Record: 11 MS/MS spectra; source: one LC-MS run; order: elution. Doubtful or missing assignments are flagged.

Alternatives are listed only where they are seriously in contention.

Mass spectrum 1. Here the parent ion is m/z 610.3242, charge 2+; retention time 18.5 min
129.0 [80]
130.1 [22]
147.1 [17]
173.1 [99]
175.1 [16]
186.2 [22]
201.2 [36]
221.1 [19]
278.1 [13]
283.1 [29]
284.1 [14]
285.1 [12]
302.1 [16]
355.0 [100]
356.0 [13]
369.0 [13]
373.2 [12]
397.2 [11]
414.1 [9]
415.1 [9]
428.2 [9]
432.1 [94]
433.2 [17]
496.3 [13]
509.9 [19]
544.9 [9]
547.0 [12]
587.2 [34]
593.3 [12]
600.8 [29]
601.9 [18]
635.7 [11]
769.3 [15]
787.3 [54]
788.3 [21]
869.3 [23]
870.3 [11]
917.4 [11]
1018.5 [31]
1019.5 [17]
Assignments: 173.1 a2, 432.1 y4, 787.3 b7, 201.2 b2, 1018.5 y9, 600.8 precursor-H2O(2+), 788.3 b7+i, 509.9 y9(2+), 1019.5 y9+i, 433.2 y4+i, 302.1 b3, 769.3 b7-H2O, 278.1 y2, 547.0 y5, 397.2 b4-H2O, 917.4 y8, 414.1 y4-H2O
Proposed peptides:
- TVTLKEDPGKM at M+1 | 0.99
Intensity explained: 49%

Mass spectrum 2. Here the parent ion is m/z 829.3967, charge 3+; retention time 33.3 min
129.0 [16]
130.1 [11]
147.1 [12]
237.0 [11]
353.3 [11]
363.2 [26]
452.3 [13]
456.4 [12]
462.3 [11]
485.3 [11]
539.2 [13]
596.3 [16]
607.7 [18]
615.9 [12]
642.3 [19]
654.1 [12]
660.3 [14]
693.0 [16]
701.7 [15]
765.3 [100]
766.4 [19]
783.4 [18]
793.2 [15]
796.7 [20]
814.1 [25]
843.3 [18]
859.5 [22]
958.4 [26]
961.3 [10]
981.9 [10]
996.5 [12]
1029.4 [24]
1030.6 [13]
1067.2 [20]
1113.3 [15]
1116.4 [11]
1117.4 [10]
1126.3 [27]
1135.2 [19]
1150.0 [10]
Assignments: 363.2 y3, 958.4 y9, 814.1 b16(2+), 1029.4 y10, 859.5 y17(2+) or y8, 1067.2 b10, 642.3 b12(2+), 129.0 y1-H2O, 539.2 b5, 654.1 b6, 996.5 b9, 147.1 y1, 462.3 y4, 1116.4 y11
Proposed peptides:
- VSHSQN[Deamidated]DNIAESSSAVNSPVVSEK | 0.45
- VSHSQNDN[Deamidated]IAESSSAVNSPVVSEK | 0.25
- VSHSQNDNIAESSSAVNSPVVSEK at M+1 | 0.15
- VSHSQ[Deamidated]NDNIAESSSAVNSPVVSEK | 0.10

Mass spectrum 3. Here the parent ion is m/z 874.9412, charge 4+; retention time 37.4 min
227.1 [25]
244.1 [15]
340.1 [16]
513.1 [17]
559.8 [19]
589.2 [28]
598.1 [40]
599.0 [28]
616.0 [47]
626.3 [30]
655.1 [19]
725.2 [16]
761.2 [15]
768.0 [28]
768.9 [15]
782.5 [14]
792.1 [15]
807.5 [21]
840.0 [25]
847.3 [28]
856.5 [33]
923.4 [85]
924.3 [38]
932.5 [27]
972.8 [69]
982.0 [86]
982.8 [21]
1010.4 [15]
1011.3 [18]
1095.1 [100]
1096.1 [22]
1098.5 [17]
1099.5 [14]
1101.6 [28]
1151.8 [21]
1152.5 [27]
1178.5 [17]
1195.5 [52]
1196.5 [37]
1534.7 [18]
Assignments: 1095.1 b20(2+), 982.0 b18(2+), 923.4 b17-H2O(2+) or y26-H2O(3+), 1195.5 y12, 1196.5 y12+i, 626.3 y6, 768.0 y15(2+), 932.5 b17(2+), 1151.8 b21(2+), 655.1 y13(2+) or b18(3+), 1011.3 y10, 1534.7 y15, 1098.5 y11, 1178.5 y12-NH3, 513.1 y5, 725.2 y7, 1099.5 y11+i
Proposed peptides:
- AVVGKQEHQREN[Deamidated]GQDVSVPELPSGQTVIGHDGK | 0.60
- AVVGKQEHQ[Deamidated]RENGQDVSVPELPSGQTVIGHDGK | 0.10
- AVVGKQEHQRENGQ[Deamidated]DVSVPELPSGQTVIGHDGK | 0.10
- AVVGKQ[Deamidated]EHQRENGQDVSVPELPSGQTVIGHDGK | 0.10

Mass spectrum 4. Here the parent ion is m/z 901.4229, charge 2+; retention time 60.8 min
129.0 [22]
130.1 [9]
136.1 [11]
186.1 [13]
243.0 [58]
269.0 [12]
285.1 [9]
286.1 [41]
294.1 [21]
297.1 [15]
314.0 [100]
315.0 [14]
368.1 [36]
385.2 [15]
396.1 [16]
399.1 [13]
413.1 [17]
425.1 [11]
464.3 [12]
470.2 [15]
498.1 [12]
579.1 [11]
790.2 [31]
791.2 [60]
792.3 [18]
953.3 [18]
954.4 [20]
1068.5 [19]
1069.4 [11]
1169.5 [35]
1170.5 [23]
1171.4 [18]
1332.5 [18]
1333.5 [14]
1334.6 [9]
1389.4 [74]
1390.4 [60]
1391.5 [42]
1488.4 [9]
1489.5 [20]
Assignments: 314.0 b4, 1389.4 y12, 1390.4 y12+i, 791.2 y7, 243.0 b3, 286.1 a4, 1169.5 y10, 1170.5 y10+i, 129.0 b2, 294.1 y2, 954.4 y8, 1068.5 y9, 1332.5 y11, 792.3 y7+i, 413.1 b5, 396.1 b5-NH3, 297.1 b4-NH3, 385.2 a5, 470.2 b6, 1333.5 y11+i, 464.3 y4, 579.1 y5, 136.1 Imm-Y, 1069.4 y9+i
Proposed peptides:
- GANAVGYTNYPDN[Deamidated]AVFK | 0.95
Precursor error: -0.4 ppm
Intensity explained: 72%

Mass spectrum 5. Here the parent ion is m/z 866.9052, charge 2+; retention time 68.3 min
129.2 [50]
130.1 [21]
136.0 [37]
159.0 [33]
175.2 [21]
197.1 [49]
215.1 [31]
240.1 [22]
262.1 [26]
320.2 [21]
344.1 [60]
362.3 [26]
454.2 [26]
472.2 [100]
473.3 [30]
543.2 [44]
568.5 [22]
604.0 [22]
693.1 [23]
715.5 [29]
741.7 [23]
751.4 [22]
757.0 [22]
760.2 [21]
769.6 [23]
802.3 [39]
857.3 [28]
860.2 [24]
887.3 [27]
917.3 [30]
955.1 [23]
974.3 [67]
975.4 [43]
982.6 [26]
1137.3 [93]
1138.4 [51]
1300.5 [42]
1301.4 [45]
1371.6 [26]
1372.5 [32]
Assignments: 472.2 y4, 1137.3 y11, 974.3 y10, 344.1 b3-H2O, 1138.4 y11+i, 197.1 b2-H2O, 543.2 y5, 975.4 y10+i, 1300.5 y12, 802.3 y8, 136.0 Imm-Y, 215.1 b2, 473.3 y4+i, 917.3 y9, 454.2 y4-H2O, 1371.6 y13, 362.3 b3, 262.1 y2, 760.2 y14(2+)
Proposed peptides:
- ITFAYYGN[Deamidated]GSDAPIDK | 0.98
Precursor error: -1.9 ppm
Intensity explained: 60%

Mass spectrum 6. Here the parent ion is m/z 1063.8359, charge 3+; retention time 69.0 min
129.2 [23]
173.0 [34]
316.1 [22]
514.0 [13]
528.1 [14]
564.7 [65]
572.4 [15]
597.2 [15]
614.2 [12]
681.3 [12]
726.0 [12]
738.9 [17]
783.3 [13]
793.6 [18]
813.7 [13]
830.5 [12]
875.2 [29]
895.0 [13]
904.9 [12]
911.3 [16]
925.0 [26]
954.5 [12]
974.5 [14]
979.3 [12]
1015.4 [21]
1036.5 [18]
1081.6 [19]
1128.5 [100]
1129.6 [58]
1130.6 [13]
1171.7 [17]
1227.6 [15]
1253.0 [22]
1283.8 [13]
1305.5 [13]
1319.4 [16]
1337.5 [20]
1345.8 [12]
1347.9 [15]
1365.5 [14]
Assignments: 1128.5 y9, 564.7 y9(2+), 1129.6 y9+i, 173.0 a2, 875.2 b15(2+), 925.0 b16(2+), 129.2 y1-H2O, 316.1 b3, 1337.5 y22(2+), 1227.6 y10, 1305.5 a11, 783.3 y20(3+), 614.2 y10(2+)
Proposed peptides:
- SIDAEYYGYRDEDDGVLVPLEQEQEKK at M+1 | 0.60

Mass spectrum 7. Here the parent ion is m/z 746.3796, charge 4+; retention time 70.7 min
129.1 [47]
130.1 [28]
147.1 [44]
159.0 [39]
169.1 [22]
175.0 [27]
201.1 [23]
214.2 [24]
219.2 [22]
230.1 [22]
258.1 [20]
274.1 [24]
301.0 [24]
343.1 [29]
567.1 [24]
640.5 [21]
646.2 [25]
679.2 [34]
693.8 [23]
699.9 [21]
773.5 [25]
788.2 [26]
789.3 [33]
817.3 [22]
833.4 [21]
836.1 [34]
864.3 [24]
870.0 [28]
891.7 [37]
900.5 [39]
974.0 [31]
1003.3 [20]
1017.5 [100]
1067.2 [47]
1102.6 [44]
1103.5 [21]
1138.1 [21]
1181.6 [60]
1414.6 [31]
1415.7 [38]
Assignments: 1017.5 y17(2+), 1181.6 y21(2+), 129.1 y1-H2O, 1067.2 y18(2+), 147.1 y1, 1102.6 y19(2+), 159.0 Imm-W, 900.5 y15(2+), 836.1 y14(2+), 974.0 y16(2+), 1414.6 y12, 175.0 b2, 788.2 y21(3+), 646.2 b14-H2O(2+) or b14-NH3(2+), 214.2 b3-H2O, 274.1 y4(2+), 864.3 y23(3+) or b25(3+), 301.0 b4-H2O, 817.3 y7, 1138.1 y20(2+), 1003.3 y8
Proposed peptides:
- SSGSADLSAAVSFQEKPSINWASLRENK at M+3 | 0.99
Intensity explained: 60%

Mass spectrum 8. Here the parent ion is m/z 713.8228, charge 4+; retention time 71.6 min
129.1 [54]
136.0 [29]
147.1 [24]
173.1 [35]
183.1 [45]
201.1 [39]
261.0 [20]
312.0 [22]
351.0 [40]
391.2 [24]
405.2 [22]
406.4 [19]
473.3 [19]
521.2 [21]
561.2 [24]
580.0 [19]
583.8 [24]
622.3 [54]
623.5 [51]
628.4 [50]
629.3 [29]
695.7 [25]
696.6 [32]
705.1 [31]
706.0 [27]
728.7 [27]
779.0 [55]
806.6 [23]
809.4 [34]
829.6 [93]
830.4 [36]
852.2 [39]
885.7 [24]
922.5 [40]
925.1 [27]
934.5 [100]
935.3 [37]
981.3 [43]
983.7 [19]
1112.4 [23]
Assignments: 129.1 y1-H2O, 622.3 y6, 981.3 y9, 922.5 b8, 351.0 y3, 852.2 y8, 809.4 b7, 705.1 b12(2+), 147.1 y1, 583.8 b10(2+), 1112.4 y10, 405.2 b7(2+), 312.0 y6(2+), 521.2 y5, 261.0 y5(2+)
Proposed peptides:
- HKGDEEILEDNEAEEMETETGLFGK at M+2 | 0.99
Intensity explained: 35%

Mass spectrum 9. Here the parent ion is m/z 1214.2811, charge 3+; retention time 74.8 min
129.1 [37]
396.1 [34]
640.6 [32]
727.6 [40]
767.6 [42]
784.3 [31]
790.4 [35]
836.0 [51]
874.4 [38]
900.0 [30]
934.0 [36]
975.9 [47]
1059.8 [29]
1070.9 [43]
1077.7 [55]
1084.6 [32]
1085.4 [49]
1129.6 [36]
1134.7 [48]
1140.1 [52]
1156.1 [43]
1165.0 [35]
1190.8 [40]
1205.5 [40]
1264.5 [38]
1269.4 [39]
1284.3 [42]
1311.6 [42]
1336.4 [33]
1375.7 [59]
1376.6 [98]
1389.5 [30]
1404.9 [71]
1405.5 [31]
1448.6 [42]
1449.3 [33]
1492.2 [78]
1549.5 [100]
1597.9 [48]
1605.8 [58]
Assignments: 1376.6 y24(2+), 1492.2 y27(2+), 1404.9 y25(2+), 1605.8 y29(2+), 836.0 y14(2+), 1070.9 y29(3+), 1448.6 y26(2+), 1284.3 y22(2+), 1205.5 y20(2+), 1084.6 y18(2+), 900.0 y15(2+)
Proposed peptides:
- STGGQLNSSGPSASQLQQLQMQLQLERQQAQAAR at M+1 | 0.70
- STGGQLNSSGPSASQ[Deamidated]LQQLQMQLQLERQQAQAAR | 0.05

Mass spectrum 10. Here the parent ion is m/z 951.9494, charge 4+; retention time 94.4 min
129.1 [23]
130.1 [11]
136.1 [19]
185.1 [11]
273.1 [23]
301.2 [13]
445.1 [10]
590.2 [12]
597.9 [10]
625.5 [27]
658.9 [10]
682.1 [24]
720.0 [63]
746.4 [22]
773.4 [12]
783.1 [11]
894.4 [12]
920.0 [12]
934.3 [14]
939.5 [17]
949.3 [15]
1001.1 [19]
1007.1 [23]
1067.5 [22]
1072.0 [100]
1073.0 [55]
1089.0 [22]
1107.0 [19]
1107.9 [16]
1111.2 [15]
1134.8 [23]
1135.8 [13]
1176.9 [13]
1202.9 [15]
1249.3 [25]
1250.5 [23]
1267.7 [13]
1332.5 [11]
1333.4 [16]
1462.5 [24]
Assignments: 1072.0 y19(2+), 625.5 b11(2+), 682.1 b12(2+), 129.1 y1-H2O, 273.1 a2, 746.4 b13(2+), 301.2 b2, 1332.5 y12, 445.1 b4
Proposed peptides:
- NWGSIKEAFSEIEAVPVEEQVETTETEATEEHGK at M+1 | 0.60

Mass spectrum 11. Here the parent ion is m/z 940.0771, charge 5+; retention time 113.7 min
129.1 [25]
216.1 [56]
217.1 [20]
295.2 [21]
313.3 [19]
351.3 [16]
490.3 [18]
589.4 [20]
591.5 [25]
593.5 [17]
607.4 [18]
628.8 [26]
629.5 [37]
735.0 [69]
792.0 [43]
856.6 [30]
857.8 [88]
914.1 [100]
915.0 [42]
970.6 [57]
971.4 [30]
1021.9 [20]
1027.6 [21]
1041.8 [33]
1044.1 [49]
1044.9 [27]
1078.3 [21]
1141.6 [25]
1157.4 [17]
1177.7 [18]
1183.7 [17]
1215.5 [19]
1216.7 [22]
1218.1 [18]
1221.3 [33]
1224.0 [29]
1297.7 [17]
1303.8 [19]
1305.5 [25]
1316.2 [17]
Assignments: 914.1 y15(2+), 735.0 y12(2+), 970.6 y16(2+), 216.1 b2, 1044.1 y17(2+), 792.0 y13(2+), 856.6 y14(2+), 1224.0 y31(3+), 628.8 y10(2+), 1305.5 b23(2+), 1216.7 y20(2+), 1027.6 b9
Proposed peptides:
- TNIPFLQNVLNNNQFLHGTVDTQ[Deamidated]FIDENPDLFNLRPVQNR | 0.20
- TNIPFLQNVLNNN[Deamidated]QFLHGTVDTQFIDENPDLFNLRPVQNR | 0.15
- TNIPFLQNVLNN[Deamidated]NQFLHGTVDTQFIDENPDLFNLRPVQNR | 0.15
- TNIPFLQNVLN[Deamidated]NNQFLHGTVDTQFIDENPDLFNLRPVQNR | 0.15

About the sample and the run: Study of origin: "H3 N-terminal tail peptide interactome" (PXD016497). The biological material was derived from Xenopus laevis. The study asks why the histone variant H3.3, and in particular its serine 31, is required for Xenopus gastrulation. Biotinylated H3.3 N-terminal tail peptides (wild type, S31A, phospho-mimic S31D) were used as baits in pull-downs from interphase or mitotic Xenopus egg extracts to identify proteins attracted or repelled by the S31 change. Sample conditions: material: egg extract; extract: biotinylated H3.3 N-terminal tail peptide pull-down, streptavidin beads. Digestion of the proteins employed trypsin. Which instrument and fragmentation? Orbitrap Fusion and HCD. The fragment scans are low resolution (about ±0.5 m/z).